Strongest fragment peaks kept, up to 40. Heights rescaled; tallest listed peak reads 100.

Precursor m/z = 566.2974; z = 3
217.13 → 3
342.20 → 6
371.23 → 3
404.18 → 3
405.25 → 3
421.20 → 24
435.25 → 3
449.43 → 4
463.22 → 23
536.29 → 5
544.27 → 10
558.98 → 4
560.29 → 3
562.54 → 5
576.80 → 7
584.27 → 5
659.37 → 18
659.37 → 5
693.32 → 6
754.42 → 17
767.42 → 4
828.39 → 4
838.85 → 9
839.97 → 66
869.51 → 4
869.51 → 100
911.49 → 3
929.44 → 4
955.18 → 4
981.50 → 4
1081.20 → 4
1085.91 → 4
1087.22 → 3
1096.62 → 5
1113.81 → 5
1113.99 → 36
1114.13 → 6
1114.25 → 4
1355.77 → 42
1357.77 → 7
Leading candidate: not identified
Measured neutral mass: 1695.870 Da

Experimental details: Biological source: Cuniculiplasma divulgatum. Cells bead-beaten in ammonium bicarbonate with protease inhibitors; RapiGest denaturation, DTT/iodoacetamide, overnight trypsin digestion; glycophosphorylase B standard spiked; nanoACQUITY UPLC with SYNAPT G2-Si label-free quantification. Protein digestion was performed with trypsin.